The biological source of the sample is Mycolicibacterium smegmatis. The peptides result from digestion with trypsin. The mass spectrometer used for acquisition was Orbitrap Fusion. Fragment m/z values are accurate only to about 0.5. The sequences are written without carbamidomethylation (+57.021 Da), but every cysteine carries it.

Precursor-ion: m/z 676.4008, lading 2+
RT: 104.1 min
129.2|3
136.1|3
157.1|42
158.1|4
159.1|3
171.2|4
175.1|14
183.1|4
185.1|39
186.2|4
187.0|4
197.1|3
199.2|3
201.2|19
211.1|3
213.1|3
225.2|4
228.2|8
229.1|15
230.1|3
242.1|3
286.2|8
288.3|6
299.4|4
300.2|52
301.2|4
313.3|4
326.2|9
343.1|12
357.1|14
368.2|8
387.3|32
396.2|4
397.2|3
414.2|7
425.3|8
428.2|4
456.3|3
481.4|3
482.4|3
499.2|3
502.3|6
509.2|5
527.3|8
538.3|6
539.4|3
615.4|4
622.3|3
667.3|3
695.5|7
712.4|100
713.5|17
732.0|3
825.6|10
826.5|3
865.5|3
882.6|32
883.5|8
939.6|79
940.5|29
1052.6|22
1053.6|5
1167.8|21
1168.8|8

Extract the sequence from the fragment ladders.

The precursor has m/z 676.4008 and charge 2+, which gives a neutral mass of 1350.787 Da.

From a start of water plus a proton (19.018), the y ions read from the C-terminal end:
y1 175.1: +156.1 = R
y2 288.3: +113.2 = L/I
y3 387.3: +99.0 = V
y4 502.3: +115.0 = D
y5 615.4: +113.1 = L/I
y6 712.4: +97.0 = P
y7 825.6: +113.2 = L/I
y8 882.6: +57.0 = G
y9 939.6: +57.0 = G
y10 1052.6: +113.0 = L/I
y11 1167.8: +115.2 = D
End of the y ladder to MH+: 184.0 = a gap that could be A + L/I, or P + S

b series from the N-terminal end, starting value H+ (1.007):
b2 185.1: +184.1 = a gap that could be A + L/I, or P + S
b3 300.2: +115.1 = D
b? 527.3: +227.1 = a gap that could be A + R, or K/Q + V, or L/I + N

Partial sequence: {184.1}DLGGLPLDVLR. Any L could be I.

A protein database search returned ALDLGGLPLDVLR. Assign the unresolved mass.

- AL: calculated 184.121, observed 184.1
Calculated mass 1350.787 Da; observed 1350.787 Da.

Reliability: 0.99
Peak identities: 157.1 a2+ or y1-H2O+; 175.1 y1+; 185.1 b2+; 288.3 y2+; 300.2 b3+; 357.1 y6++; 387.3 y3+; 502.3 y4+; 509.2 b6-H2O+; 527.3 b6+; 615.4 y5+; 622.3 b7-H2O+; 695.5 y6-NH3+; 712.4 y6+; 713.5 y6+ isotope; 825.6 y7+; 826.5 y7+ isotope; 865.5 y8-NH3+; 882.6 y8+; 883.5 y8+ isotope; 939.6 y9+; 940.5 y9+ isotope; 1052.6 y10+; 1053.6 y10+ isotope; 1167.8 y11+; 1168.8 y11+ isotope